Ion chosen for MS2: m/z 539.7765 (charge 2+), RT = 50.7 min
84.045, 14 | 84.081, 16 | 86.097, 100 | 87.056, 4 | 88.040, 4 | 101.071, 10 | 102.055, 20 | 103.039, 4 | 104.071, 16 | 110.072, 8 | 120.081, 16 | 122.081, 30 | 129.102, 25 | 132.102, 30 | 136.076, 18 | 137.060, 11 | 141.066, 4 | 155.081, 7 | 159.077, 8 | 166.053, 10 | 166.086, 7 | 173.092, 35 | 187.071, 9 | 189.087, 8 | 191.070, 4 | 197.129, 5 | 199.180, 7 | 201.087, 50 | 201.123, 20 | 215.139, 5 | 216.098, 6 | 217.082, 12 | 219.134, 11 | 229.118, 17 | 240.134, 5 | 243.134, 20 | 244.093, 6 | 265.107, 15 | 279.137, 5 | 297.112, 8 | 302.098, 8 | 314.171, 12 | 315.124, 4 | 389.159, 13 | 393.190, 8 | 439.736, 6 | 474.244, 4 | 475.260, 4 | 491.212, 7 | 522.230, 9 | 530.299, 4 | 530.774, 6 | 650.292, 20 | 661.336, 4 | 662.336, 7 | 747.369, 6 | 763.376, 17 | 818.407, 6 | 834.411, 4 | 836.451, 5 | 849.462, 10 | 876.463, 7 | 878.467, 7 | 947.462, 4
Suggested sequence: AETM(ox)QKLEL
Confidence: very likely
Modifications: oxidation on M4; Calculated mass: 1077.5376 Da; Precursor mass error: +0.8 ppm; Cleavages seen: 3 of 8; Organism: Homo sapiens; Precursor neutral mass: 1077.538 Da; Order not fixed by the main ion series: A1-E2, T3-L7
Peaks accounted for: {"132.102": "y1", "878.467": "y7", "439.736": "y7^2", "201.087": "b2", "818.407": "b7", "243.134": "y2-18", "173.092": "a2", "530.774": "prec-18^2", "84.045": "imm E-18", "84.081": "imm K-17", "86.097": "imm L/I", "101.071": "imm Q", "102.055": "imm E"}

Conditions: The biological source of the sample is Homo sapiens. The study asks how the aminopeptidase ERAP2 shapes the peptide repertoire presented by HLA-B*40:02, an MHC class I allele linked to ankylosing spondylitis. HLA-B*40:02-bound peptides from wild-type and CRISPR ERAP2-knockout C1R-B*40:02 transfectant cells were compared by label-free quantitative LC-MS/MS, with three independent preparations per cell line. Experimental condition: strain: HMy2.C1R transfected with HLA-B*40:02; material: B lymphoblastoid cells; extract: HLA class I-bound peptides (W6/32 immunoaffinity, acid elution). Sample preparation did not include digestion with a protease. Acquired on Q Exactive with HCD.